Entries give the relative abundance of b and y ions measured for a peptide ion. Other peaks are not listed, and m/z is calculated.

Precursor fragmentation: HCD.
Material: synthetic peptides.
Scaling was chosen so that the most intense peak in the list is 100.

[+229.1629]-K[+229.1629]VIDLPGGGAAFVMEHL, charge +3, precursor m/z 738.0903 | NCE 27
269.161 60 y2
343.752 3 b2^2
398.203 12 y3
400.294 13 b3^2
457.807 100 b4^2
514.349 58 b5^2
529.244 11 y4
562.876 10 b6^2
591.387 3 b7^2
593.290 21 y12^2
619.897 4 b8^2
648.408 5 b9^2
683.927 15 b10^2
719.445 54 b11^2
775.381 6 y6
792.979 59 b12^2
842.514 49 b13^2
846.418 4 y7
908.034 16 b14^2
914.608 8 b4
972.555 45 b15^2
1027.692 14 b5
1088.519 7 y11
1185.572 14 y12
1298.656 11 y13

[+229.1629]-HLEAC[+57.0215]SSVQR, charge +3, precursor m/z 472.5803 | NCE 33
175.119 41 y1
184.118 5 b1^2
240.660 14 b2^2
303.178 14 y2
305.182 82 b3^2
340.700 50 b4^2
367.229 100 b1
368.674 9 y6^2
402.246 18 y3
420.715 9 b5^2
464.231 59 b6^2
480.313 36 b2
489.278 45 y4
576.310 86 y5
609.356 36 b3
680.393 27 b4
736.341 41 y6
807.378 32 y7
936.420 5 y8

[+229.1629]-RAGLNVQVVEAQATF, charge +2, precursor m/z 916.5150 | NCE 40
166.086 15 y1
267.134 10 y2
386.271 6 b1
484.796 100 b7^2
534.330 51 b8^2
583.864 28 b9^2
627.414 3 b4
648.385 40 b10^2
683.904 7 b11^2
741.457 8 b5
840.525 11 b6
968.584 18 b7
1067.652 8 b8
1295.763 12 b10
1366.800 5 b11

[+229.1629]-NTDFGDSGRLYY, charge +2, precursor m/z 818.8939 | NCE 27
344.213 12 b1
345.145 6 y2
560.288 56 b3
590.283 19 b9^2
646.825 6 b10^2
707.356 12 b4
728.357 25 b11^2
758.383 100 y6
879.405 94 b6
930.432 6 y8
1077.500 69 y9
1192.527 12 y10
1293.575 19 y11

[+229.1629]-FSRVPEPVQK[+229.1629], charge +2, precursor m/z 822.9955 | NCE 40
376.276 70 y1
377.239 30 b1
464.271 17 b2
473.271 8 b6^2
504.334 53 y2
521.798 9 b7^2
571.332 5 b8^2
591.364 4 y8^2
620.372 71 b3
634.880 4 y9^2
635.361 5 b9^2
700.456 100 y4
719.440 17 b4
829.498 10 y5
926.551 71 y6
945.536 54 b6
1025.619 18 y7
1141.657 9 b8
1268.752 5 y9
1269.715 17 b9

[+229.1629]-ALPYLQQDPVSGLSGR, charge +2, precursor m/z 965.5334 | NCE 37
175.119 8 y1
232.140 1 y2
301.207 58 b1
319.172 3 y3
414.291 40 b2
432.257 1 y4
489.278 4 y5
511.344 2 b3
576.310 5 y6
674.407 11 b4
772.431 100 y8
787.492 6 b5
815.433 1 y15^2
887.458 4 y9
915.550 5 b6
1015.517 3 y10
1043.609 3 b7
1143.575 5 y11
1158.636 12 b8
1256.659 3 y12
1354.757 1 b10
1419.723 3 y13
1516.775 20 y14
1629.859 2 y15

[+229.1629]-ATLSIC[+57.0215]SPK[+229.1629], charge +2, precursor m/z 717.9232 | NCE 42
301.207 53 b1
376.276 61 y1
402.255 60 b2
473.328 100 y2
515.339 41 b3
560.361 26 y3
602.371 77 b4
715.455 17 b5
720.391 34 y4
833.475 9 y5
875.486 18 b6
920.507 12 y6
962.518 10 b7
1134.639 6 y8

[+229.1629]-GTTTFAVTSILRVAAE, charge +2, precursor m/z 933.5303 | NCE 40
148.060 9 y1
219.098 9 y2
287.192 38 b1
290.135 2 y3
388.239 38 b2
489.287 30 b3
545.304 12 y5
590.335 54 b4
658.388 13 y6
689.390 3 y13^2
737.403 62 b5
739.432 27 b12^2
771.472 8 y7
788.967 8 b13^2
790.438 3 y15^2
808.440 100 b6
824.485 10 b14^2
858.504 13 y8
860.004 5 b15^2
907.509 41 b7
959.552 22 y9
1008.556 15 b8
1058.620 16 y10
1095.588 12 b9
1129.658 22 y11
1208.672 4 b10
1276.726 16 y12
1321.756 3 b11
1377.774 11 y13
1478.821 7 y14
1579.869 6 y15

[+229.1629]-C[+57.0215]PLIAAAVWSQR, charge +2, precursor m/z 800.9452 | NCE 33
175.119 18 y1
390.201 100 b1
487.254 3 b2
576.289 6 y4
600.338 15 b3
606.348 3 y11^2
675.357 3 y5
713.422 16 b4
746.394 5 y6
784.459 11 b5
817.432 11 y7
855.496 10 b6
888.469 22 y8
926.533 13 b7
1001.553 10 y9
1025.602 13 b8
1114.637 3 y10
1211.681 58 b9

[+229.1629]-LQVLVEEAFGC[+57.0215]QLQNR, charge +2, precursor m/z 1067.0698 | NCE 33
175.119 22 y1
289.162 7 y2
343.254 73 b1
417.220 6 y3
471.313 100 b2
530.305 6 y4
570.381 76 b3
658.363 7 y5
683.465 76 b4
782.534 40 b5
818.394 5 y6
875.415 21 y7
911.576 30 b6
1022.484 16 y8
1040.619 26 b7
1093.521 27 y9
1111.656 22 b8
1222.563 23 y10
1258.724 10 b9
1315.746 3 b10
1351.606 32 y11
1450.674 30 y12
1563.758 26 y13
1662.827 11 y14
1790.885 8 y15

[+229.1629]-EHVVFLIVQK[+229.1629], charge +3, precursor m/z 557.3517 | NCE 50
248.639 16 b2^2
298.174 17 b3^2
347.708 7 b4^2
359.213 31 b1
376.276 22 y1
496.272 100 b2
504.334 15 y2
595.340 37 b3
603.403 10 y3
694.409 16 b4
716.487 2 y4
841.477 4 b5